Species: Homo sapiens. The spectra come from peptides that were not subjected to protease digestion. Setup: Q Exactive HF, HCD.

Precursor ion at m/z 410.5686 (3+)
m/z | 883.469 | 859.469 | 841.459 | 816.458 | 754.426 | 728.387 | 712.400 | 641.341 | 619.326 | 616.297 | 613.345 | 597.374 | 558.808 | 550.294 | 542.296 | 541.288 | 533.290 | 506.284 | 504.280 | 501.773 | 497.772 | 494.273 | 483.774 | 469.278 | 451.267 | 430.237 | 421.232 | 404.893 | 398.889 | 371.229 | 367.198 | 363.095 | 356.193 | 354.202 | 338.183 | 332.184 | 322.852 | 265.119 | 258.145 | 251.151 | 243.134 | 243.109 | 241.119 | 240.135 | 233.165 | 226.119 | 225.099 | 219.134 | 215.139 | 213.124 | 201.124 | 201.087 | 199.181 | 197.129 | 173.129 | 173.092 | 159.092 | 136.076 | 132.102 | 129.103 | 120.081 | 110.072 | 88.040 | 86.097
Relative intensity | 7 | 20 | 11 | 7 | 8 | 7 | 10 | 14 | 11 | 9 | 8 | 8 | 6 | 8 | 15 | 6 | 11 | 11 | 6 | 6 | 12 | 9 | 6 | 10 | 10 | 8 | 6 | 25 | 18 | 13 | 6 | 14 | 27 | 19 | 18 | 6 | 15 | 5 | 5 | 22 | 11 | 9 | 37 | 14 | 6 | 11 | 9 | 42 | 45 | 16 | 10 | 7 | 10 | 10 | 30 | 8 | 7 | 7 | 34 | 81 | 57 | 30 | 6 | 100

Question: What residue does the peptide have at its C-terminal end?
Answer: Leucine or isoleucine, i.e. L/I.

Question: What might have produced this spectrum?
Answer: KEIFDKIHSL
P(correct): 99%

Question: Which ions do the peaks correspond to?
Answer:
86.097 imm. L/I
88.040 imm. D
110.072 imm. H
120.081 imm. F
132.102 y1
201.124 y2-H2O
215.139 EI-CO internal
219.134 y2
225.099 HS internal
240.135 b2-H2O
241.119 b2-NH3
243.134 EI internal
251.151 IH internal
258.145 b2
338.183 y3-H2O
354.202 b3-NH3
356.193 y3
371.229 b3
404.893 precursor-NH3+++
421.232 y7-H2O++
430.237 y7++
451.267 y4-H2O
469.278 y4
494.273 DKIH internal
497.772 b8-NH3++
504.280 IFDK internal
506.284 b8++
541.288 b9-NH3++
542.296 y9-H2O++
597.374 y5
616.297 b5-NH3
712.400 y6
841.459 y7-H2O
859.469 y7

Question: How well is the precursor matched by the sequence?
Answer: Using the theoretical m/z of 410.5678, one obtains an error of +1.9 ppm.

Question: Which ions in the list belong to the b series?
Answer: b2, b3 and b8.

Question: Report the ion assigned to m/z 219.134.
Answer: The peak at m/z 219.134 is assigned to y2, which represents the last 2 residues (SL), charge 1+.

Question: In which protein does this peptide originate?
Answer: mRNA export factor GLE1 (GLE1, Q53GS7), residues 442 to 451.